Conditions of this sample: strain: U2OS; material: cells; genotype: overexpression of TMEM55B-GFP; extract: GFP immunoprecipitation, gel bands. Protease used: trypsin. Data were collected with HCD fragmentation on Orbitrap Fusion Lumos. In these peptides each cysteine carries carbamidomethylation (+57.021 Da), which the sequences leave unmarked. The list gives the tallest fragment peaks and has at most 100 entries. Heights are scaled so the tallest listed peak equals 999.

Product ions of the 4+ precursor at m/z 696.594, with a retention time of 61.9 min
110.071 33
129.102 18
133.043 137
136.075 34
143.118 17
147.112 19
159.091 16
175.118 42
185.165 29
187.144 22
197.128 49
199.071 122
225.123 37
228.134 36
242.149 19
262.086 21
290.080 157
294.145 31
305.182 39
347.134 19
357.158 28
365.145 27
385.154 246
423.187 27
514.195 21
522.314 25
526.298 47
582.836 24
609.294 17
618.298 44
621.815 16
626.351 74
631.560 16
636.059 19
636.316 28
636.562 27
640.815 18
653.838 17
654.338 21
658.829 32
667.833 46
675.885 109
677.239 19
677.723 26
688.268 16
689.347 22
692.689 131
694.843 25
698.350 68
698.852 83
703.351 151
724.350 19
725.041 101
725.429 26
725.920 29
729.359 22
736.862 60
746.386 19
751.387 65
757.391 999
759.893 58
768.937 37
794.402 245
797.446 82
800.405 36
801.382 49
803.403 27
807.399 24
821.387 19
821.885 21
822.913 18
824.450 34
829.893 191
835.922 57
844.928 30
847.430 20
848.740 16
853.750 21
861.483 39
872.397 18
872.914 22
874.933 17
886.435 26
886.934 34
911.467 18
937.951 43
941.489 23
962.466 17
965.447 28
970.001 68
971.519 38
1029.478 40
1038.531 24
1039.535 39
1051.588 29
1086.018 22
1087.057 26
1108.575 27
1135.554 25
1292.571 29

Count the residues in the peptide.
Residue count: 24.

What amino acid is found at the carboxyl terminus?
Arginine, written R.

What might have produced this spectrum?
  [-17.0265]-QLCEPPHGCQGSVVSFRPLEIPHR (secure, 99%)

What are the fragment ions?
175.12 [y1], 522.31 [y4], 582.84 [y9(2+)], 626.35 [y10(2+)], 675.89 [y11(2+)], 768.94 [y13(2+)], 797.45 [y14(2+)], 941.49 [y16(2+)], 970.00 [y17(2+)], 1038.53 [y18(2+)], 692.69 [y18(3+)], 1087.06 [y19(2+)], 725.04 [y19(3+)], 757.39 [y20(3+)], 800.41 [y21(3+)], 853.75 [y22(3+)], 225.12 [b2], 385.15 [b3], 514.20 [b4], 423.19 [b7(2+)], 197.13 [a2], 357.16 [a3], 262.09 [int(CE-CO)], 290.08 [int(CE)], 110.07 [imm H], 133.04 [imm C(cam)]

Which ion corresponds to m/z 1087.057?
The ion at m/z 1087.057 is y19(2+), corresponding to the last 19 residues (PHGCQGSVVSFRPLEIPHR), charge 2+.

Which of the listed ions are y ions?
y1, y4, y9, y10, y11, y13, y14, y16, y17, y18, y19, y20, y21 and y22.

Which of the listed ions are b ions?
b2, b3, b4 and b7.